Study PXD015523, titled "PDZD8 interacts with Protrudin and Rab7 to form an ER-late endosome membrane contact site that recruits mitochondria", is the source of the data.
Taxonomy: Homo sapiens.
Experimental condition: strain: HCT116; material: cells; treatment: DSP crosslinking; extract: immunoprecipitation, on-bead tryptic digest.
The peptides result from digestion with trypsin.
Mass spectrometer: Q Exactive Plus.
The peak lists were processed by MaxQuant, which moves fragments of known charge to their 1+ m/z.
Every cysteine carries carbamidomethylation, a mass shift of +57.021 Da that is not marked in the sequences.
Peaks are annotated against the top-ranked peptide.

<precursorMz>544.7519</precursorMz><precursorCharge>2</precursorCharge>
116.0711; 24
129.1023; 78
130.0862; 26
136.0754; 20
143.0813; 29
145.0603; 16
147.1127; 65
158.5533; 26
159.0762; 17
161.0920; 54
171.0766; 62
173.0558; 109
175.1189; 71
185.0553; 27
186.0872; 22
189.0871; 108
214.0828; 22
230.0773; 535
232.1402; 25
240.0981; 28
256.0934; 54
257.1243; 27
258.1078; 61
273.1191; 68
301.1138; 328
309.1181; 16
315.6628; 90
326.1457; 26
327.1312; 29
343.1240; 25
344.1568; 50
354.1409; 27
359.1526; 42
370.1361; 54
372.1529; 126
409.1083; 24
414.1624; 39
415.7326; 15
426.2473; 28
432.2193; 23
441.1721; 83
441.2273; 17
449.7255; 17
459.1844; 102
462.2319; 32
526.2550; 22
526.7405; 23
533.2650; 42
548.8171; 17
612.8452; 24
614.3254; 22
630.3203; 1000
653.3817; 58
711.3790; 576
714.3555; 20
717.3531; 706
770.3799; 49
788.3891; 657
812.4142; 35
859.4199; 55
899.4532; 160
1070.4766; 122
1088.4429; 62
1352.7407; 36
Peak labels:
ion	m/z
y1 +R	175.1189
y2 +G	232.1402
y4 +TE	462.2319
y5 +A	533.2650
y6 +P	630.3203
y6 2+	315.6628
y7 +S	717.3531
y8 +A	788.3891
y9 +A	859.4199
b2 +DG	173.0558
b3 +G	230.0773
b4 +A	301.1138
b5 +A	372.1529
b6 +S	459.1844
y3-NH3	344.1568
y8-H2O	770.3799
y10-H2O 2+	449.7255
b5-H2O	354.1409
b6-H2O	441.1721
a2	145.0603
a4	273.1191
int(AA)	143.0813
int(AS)	159.0762
int(GGA)	186.0872
int(GGAA)	257.1243
Suggested sequence: DGGAASPATEGR
ID confidence: 0.99
Elemental formula: C42H69N15O19 | Calculated monoisotopic mass: 1087.4894 Da | Precursor mass error: -0.2 ppm | Intensity explained: 66% | Bond coverage: 9 of 11 | From protein: CLIP-associating protein 1 (CLASP1, Q7Z460) | Protein positions: 1218-1229 | Precursor neutral mass: 1087.489 Da | Stretches of unproven order: D1-G2, T9-E10